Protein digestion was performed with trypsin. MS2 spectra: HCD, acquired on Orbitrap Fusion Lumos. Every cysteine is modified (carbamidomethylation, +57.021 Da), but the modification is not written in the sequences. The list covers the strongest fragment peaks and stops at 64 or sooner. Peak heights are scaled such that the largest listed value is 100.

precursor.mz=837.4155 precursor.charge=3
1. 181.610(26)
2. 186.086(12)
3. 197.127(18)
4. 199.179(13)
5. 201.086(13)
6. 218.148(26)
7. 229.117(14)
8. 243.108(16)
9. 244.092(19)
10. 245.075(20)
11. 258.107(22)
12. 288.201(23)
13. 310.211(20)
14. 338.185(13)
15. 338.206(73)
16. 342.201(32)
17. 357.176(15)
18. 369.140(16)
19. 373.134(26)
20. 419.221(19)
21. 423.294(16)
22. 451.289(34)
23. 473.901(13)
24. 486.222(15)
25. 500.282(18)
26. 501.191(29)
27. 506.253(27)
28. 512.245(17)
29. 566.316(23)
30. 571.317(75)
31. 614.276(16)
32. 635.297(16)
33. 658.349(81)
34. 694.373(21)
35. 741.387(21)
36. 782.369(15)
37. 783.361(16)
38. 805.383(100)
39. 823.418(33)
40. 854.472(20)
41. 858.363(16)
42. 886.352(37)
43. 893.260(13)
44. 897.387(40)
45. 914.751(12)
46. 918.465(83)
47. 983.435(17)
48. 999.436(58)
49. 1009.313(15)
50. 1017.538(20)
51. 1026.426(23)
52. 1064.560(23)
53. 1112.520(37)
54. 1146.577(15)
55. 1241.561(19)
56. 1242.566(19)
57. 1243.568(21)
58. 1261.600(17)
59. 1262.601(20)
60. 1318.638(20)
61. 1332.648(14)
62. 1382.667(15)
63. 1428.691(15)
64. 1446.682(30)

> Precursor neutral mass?
2509.225 Da, which is the difference m/z − 1.00728 multiplied by 3.

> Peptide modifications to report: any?
Yes - cyclisation to pyroglutamate on the N-terminus and oxidation on M16.

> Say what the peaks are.
- y2, 218.148
- y5, 571.317
- y6, 658.349
- y7, 805.383
- y8, 918.465
- y9, 1017.538
- y10, 1146.577
- y11, 1261.600
- y12, 1332.648
- y13, 1446.682
- b3, 338.206
- b4, 451.289
- b5, 566.316
- b6, 694.373
- b7, 823.418
- b9, 1064.560
- y7-CH4SO, 741.387
- y8-CH4SO, 854.472
- a2, 197.127
- a3, 310.211
- a4, 423.294
- int(NA), 186.086
- int(LD), 229.117
- int(DQ), 244.092
- int(DE), 245.075
- int(QE), 258.107
- int(LLD), 342.201
- int(LDQ), 357.176
- int(DQE), 373.134
- int(DQEQ), 501.191
- y11 iso1, 1262.601

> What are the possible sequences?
{"(pyro)-QLLLDQEQINADEVIM(ox)SPQQAK": "99%"}

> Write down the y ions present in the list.
y2, y5, y6, y7, y8, y9, y10, y11, y12 and y13.

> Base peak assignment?
The ion observed at m/z 805.383 is y7. It represents the last 7 residues (MSPQQAK), charge 1+.